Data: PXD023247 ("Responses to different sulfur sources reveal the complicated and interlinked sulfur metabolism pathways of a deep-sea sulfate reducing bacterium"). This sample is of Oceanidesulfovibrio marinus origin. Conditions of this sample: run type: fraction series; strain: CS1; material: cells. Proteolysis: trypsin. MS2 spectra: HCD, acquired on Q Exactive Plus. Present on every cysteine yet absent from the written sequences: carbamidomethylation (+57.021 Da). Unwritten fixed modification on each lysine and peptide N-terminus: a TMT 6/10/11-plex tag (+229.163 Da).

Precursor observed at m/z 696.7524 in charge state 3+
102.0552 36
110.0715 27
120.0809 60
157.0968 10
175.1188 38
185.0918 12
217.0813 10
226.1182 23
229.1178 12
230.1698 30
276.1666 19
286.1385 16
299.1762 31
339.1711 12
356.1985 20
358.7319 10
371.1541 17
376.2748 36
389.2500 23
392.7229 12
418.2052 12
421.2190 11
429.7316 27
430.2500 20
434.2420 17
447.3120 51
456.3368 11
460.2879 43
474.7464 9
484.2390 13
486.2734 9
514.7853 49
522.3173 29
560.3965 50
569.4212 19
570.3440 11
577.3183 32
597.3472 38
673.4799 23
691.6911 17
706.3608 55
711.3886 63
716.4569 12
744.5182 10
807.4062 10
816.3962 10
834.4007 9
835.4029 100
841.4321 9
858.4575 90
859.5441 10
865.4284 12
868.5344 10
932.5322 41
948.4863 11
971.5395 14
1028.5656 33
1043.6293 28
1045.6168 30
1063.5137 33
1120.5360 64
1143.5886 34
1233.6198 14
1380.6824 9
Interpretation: IILM[+15.9949]SEIPSN[+0.9840]AILAK (confident)
Chemical formula: C89[13C]8H168N18[15N]2O27S | Precursor error: +1.7 ppm | Backbone bonds with an ion: 11 of 14 | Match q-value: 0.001 | Source protein: Phosphoenolpyruvate synthase (DQK91_06945, A0A6P1ZK04) | Residues: 962-976 | Organism: Oceanidesulfovibrio marinus | Measured neutral mass: 2087.235 Da
What each peak is: 376.2748 y1, 447.3120 y2, 560.3965 y3, 673.4799 y4, 744.5182 y5, 859.5441 y6, 1043.6293 y8, 522.3173 y8++, 456.3368 b2, 569.4212 b3, 716.4569 b4, 932.5322 b6, 1045.6168 b7, 570.3440 y9-NH3++, 868.5344 b6-CH4SO, 371.1541 int(PSN[+0.9840]A), 484.2390 int(PSN[+0.9840]AI), 102.0552 imm(E), 230.1698 tag ion